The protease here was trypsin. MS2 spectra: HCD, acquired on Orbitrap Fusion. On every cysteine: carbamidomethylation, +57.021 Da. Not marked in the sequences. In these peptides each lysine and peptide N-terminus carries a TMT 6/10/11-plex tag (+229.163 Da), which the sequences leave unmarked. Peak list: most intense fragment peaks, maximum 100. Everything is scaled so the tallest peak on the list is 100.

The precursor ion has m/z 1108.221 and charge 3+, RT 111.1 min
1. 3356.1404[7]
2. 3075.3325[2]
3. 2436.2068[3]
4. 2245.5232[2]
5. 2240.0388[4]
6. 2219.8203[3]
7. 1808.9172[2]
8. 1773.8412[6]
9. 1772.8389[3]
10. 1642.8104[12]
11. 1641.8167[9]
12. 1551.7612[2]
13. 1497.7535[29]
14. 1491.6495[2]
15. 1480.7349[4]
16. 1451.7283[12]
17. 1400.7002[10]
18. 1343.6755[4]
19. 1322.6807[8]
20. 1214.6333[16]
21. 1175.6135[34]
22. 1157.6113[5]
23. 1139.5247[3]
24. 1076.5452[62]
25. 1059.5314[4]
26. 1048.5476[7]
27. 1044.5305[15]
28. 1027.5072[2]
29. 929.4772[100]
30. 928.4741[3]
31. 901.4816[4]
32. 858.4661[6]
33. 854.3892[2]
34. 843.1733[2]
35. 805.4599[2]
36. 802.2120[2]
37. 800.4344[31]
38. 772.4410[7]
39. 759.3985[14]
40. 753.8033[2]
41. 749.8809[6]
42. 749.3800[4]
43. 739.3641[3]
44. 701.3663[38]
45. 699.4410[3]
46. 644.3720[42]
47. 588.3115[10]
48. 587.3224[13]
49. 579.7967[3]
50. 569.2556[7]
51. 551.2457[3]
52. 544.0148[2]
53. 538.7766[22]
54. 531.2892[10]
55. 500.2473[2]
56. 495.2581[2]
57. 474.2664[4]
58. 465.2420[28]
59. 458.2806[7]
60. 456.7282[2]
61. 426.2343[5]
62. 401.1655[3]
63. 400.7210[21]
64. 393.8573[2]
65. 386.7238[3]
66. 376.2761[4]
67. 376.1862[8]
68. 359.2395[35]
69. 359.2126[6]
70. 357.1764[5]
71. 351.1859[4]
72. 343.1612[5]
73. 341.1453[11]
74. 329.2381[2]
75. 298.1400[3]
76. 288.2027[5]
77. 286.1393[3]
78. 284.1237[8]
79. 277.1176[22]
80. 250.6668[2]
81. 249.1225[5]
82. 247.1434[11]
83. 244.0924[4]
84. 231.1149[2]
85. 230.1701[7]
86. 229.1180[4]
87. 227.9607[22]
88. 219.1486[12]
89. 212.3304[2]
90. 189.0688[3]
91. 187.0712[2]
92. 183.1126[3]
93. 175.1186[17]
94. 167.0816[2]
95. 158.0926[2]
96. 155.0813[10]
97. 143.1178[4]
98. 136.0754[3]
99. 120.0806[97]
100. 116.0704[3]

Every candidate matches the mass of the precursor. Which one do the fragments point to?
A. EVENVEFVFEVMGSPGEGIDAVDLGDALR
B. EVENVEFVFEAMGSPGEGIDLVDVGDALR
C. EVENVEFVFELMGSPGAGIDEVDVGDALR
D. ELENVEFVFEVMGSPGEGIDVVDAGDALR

Select A (EVENVEFVFEVMGSPGEGIDAVDLGDALR). Match counts for b and y ions: 27 for A, 15 for B, 15 for C and 6 for D.

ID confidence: 0.99
Annotation: imm. F at 120.0806, int PG at 155.0813, y1-NH3 at 158.0926, y1 at 175.1186, int GE at 187.0712, int MG at 189.0688, int FV-CO at 219.1486, int VE at 229.1180, cleaved tag at 230.1701, int VM at 231.1149, int EN at 244.0924, int FV at 247.1434, int EF-CO at 249.1225, int EF at 277.1176, int PGE at 284.1237, int GID at 286.1393, y2 at 288.2027, int PGEG at 341.1453, int VEN at 343.1612, int GEGI at 357.1764, b1 at 359.2126, y3 at 359.2395, int VEF at 376.1862, int DAVD at 401.1655, b2 at 458.2806, y4 at 474.2664, y5 at 531.2892, int PGEGID at 569.2556, b3 at 587.3224, y6 at 644.3720, b4 at 701.3663, y15^2 at 749.3800, y15^2+i at 749.8809, y7 at 759.3985, a5 at 772.4410, b5 at 800.4344, y8 at 858.4661, a6 at 901.4816, b6 at 929.4772, y10-NH3 at 1027.5072, y10 at 1044.5305, a7 at 1048.5476, b7 at 1076.5452, y11 at 1157.6113, b8 at 1175.6135, y12 at 1214.6333, b9 at 1322.6807, y13 at 1343.6755, y14 at 1400.7002, b10 at 1451.7283, y15-NH3 at 1480.7349, y15 at 1497.7535, y17 at 1641.8167, y17+i at 1642.8104, y18 at 1772.8389